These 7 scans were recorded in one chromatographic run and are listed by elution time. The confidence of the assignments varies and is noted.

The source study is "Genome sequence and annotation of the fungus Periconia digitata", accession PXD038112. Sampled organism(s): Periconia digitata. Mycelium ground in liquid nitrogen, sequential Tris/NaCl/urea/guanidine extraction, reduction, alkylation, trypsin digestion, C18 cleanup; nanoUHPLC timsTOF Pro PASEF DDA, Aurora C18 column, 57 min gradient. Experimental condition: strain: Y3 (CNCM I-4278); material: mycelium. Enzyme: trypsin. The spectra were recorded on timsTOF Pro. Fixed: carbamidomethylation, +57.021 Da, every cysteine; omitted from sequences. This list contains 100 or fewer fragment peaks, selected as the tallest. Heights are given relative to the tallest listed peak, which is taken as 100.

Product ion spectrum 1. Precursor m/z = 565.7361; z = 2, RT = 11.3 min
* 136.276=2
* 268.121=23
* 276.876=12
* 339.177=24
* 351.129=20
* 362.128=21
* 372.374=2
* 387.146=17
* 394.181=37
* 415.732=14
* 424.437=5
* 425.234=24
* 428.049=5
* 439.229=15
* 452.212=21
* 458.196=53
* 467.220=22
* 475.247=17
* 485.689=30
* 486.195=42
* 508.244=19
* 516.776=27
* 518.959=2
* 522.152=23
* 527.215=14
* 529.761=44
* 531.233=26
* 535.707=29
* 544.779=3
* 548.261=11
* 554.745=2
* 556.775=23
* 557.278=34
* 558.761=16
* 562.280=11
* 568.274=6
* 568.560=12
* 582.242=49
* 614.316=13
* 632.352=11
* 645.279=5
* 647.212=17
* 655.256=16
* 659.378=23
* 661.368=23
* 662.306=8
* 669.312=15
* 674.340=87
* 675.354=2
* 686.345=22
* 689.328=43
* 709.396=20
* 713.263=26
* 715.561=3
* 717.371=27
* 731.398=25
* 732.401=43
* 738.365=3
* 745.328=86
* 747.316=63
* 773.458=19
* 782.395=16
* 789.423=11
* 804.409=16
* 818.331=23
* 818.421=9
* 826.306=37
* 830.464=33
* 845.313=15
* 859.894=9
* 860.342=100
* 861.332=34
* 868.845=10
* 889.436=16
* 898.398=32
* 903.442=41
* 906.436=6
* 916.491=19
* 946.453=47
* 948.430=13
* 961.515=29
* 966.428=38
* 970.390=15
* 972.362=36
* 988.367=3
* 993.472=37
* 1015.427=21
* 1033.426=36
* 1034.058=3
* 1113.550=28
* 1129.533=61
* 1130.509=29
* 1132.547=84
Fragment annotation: 467.220 -> y3, 485.689 -> y7-18^2+, 486.195 -> y7-17^2+, 582.242 -> y4, 745.328 -> y5, 860.342 -> y6, 970.390 -> y7-18
Top hit: AAQDYDEYR [toss-up, 55%]; another sequence or form [toss-up, 45%]

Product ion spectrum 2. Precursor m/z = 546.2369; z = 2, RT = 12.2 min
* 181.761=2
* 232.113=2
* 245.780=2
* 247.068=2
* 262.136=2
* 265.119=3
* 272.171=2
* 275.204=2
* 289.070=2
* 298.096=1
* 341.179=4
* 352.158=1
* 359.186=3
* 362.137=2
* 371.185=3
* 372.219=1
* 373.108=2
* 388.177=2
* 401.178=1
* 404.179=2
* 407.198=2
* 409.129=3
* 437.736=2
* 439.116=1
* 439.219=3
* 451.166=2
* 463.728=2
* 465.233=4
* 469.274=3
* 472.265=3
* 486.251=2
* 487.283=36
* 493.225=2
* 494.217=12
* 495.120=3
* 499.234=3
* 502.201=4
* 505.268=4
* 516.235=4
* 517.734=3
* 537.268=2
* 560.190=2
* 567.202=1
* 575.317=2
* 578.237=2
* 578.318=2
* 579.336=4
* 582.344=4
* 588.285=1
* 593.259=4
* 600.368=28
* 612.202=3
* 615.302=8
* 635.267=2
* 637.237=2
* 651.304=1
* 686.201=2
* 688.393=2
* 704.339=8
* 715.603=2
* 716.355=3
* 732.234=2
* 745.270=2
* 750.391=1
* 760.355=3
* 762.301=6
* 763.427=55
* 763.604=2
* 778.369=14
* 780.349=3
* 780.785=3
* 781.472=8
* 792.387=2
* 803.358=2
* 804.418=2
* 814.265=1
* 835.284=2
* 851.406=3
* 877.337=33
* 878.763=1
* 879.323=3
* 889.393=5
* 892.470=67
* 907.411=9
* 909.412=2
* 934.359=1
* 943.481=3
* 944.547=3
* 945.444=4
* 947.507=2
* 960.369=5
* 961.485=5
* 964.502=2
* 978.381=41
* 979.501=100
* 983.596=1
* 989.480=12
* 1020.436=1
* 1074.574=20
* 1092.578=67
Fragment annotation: 439.219 -> y3, 762.301 -> y5, 877.337 -> y6, 960.369 -> y7-18, 978.381 -> y7
Top hit: LTDCYYEK [toss-up, 60%]; another sequence or form [toss-up, 40%]

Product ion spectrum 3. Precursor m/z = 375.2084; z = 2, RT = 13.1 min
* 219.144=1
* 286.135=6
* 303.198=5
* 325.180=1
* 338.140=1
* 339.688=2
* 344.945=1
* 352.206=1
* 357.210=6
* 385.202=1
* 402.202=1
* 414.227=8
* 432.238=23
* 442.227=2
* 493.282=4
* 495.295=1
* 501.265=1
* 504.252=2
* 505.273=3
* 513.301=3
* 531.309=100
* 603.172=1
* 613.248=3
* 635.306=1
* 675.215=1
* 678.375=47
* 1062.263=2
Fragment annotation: 286.135 -> int VEG, 303.198 -> y3, 339.688 -> y6^2+, 385.202 -> int VEGV, 414.227 -> y4-18, 432.238 -> y4, 504.252 -> b5, 513.301 -> y5-18, 531.309 -> y5, 678.375 -> y6
Top hit: AFVEGVK [very likely, 95%]
Modified residues: none | Precursor mass error: -12.9 ppm | Bond coverage: 5 of 6 | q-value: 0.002 | Protein's organism: Periconia digitata | Order taken from the database: V6-K7

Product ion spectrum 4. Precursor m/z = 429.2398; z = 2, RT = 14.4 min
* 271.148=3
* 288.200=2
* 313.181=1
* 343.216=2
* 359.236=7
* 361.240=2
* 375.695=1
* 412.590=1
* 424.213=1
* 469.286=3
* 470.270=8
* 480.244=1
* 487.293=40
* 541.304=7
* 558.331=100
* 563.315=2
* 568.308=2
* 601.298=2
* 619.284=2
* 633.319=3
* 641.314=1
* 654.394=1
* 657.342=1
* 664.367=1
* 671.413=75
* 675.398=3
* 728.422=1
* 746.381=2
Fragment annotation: 288.200 -> y2, 313.181 -> int LAQ, 359.236 -> y3, 469.286 -> y4-18, 470.270 -> y4-17, 487.293 -> y4, 541.304 -> y5-17, 558.331 -> y5, 671.413 -> y6
Top hit: GELAQALR [very likely, 95%]
Modified residues: none | Precursor mass error: -13.5 ppm | Bond coverage: 5 of 7 | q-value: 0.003 | Protein's organism: Periconia digitata | Order taken from the database: G1-E2, L7-R8

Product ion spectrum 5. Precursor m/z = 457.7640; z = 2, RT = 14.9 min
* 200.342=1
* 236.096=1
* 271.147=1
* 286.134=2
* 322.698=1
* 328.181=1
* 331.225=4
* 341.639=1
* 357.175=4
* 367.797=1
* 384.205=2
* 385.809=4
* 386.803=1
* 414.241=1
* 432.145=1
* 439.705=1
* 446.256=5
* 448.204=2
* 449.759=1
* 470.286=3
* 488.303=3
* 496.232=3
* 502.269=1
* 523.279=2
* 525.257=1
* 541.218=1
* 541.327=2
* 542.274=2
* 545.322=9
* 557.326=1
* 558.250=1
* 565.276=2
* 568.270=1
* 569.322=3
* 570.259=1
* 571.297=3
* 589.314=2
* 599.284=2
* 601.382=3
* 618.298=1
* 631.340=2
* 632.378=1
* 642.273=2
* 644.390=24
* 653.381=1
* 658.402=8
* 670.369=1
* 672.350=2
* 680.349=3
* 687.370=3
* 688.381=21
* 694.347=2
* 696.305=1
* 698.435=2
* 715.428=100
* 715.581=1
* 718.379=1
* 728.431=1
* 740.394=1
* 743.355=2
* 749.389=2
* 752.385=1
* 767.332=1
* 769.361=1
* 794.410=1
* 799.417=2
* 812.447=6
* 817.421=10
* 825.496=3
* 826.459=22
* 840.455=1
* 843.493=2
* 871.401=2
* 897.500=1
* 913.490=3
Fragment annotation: 286.134 -> int VDA, 322.698 -> y6^2+, 331.225 -> y3, 446.256 -> y4, 545.322 -> y5, 644.390 -> y6, 715.428 -> y7, 826.459 -> y8-17, 843.493 -> y8
Top hit: AQAVVDAIK [very likely, 85%]; another sequence or form [long shot, 15%]
Modified residues: none | Precursor mass error: -10.7 ppm | Bond coverage: 6 of 8 | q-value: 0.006 | Protein's organism: Periconia digitata | Order taken from the database: A7-K9

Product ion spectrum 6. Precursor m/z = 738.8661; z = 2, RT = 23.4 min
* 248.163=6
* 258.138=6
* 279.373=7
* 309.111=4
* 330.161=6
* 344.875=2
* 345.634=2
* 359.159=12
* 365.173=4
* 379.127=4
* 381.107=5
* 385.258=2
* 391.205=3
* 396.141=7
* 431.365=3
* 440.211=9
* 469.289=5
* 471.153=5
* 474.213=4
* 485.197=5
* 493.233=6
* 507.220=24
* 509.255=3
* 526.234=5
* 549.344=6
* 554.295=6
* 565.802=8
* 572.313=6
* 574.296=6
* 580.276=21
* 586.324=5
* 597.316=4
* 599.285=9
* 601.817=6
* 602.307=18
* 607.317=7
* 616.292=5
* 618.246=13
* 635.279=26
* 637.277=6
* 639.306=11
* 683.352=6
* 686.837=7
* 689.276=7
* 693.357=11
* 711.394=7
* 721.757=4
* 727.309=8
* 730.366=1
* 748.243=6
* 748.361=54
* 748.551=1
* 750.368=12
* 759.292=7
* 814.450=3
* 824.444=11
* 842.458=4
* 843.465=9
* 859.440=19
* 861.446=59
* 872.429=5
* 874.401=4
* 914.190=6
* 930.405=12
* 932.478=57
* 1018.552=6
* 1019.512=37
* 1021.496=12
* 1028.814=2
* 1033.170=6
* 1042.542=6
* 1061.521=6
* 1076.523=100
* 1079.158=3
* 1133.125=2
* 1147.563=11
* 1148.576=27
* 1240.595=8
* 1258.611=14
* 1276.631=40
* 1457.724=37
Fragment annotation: nothing assigned
Top hit: no reliable match

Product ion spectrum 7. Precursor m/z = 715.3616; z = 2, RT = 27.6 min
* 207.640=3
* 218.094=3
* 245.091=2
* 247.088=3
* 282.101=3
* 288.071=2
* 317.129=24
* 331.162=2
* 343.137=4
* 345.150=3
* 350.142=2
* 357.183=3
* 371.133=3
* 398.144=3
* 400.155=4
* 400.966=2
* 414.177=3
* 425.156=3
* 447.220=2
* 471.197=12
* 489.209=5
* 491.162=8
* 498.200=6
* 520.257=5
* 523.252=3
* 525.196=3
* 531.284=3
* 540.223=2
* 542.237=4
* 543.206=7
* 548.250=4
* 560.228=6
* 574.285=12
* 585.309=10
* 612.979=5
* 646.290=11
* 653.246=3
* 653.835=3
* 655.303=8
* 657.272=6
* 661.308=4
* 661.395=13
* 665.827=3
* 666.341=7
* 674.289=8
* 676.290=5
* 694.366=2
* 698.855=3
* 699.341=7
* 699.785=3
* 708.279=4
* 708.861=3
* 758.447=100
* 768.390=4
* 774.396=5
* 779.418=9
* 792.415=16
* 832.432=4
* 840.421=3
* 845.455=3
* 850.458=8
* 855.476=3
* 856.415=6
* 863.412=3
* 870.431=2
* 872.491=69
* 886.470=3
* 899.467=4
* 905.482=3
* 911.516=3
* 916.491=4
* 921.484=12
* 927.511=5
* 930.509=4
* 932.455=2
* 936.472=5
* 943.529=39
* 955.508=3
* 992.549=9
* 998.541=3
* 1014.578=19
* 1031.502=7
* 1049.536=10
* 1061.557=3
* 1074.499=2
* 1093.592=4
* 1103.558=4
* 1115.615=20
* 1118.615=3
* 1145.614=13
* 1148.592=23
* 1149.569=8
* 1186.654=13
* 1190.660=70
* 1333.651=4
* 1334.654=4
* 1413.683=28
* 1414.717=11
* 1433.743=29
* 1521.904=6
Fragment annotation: nothing assigned
Top hit: unassigned